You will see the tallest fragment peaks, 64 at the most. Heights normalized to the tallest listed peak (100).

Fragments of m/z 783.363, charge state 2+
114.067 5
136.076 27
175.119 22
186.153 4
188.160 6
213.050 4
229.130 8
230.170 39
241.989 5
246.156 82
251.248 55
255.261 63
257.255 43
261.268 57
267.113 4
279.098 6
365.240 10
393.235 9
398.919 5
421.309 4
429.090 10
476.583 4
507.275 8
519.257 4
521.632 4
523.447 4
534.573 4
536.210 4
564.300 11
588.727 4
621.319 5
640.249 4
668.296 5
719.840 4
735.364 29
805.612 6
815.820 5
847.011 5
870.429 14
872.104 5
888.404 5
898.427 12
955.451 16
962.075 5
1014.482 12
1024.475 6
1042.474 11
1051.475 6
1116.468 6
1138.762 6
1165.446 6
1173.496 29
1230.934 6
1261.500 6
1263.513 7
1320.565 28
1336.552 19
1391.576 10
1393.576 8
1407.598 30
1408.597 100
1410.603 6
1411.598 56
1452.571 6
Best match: [TMT6plex]-YGGGGGGYGSYDAR - confident, 99%
Share of listed intensity explained: 39%
Backbone bonds with an ion: 11 of 13
Organism: Mytilus galloprovincialis
Order not shown by the fragments: Y11-D12
Assignments:
136.076: immonium Y
175.119: y(1)
229.130: y(2)-NH3
230.170: whole tag
246.156: y(2)
365.240: a(1)
393.235: b(1)
507.275: b(3)
564.300: b(4)
621.319: b(5)
668.296: y(6)
735.364: b(7)
870.429: a(8)
898.427: b(8)
955.451: b(9)
1014.482: a(10)
1024.475: b(10)-H2O
1042.474: b(10)
1116.468: y(12)
1173.496: y(13)
1320.565: b(12)

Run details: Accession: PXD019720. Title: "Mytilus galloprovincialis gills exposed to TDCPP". The specimen is from Mytilus galloprovincialis. Enzyme used for proteolysis: trypsin. Source instrument: LTQ Orbitrap Elite.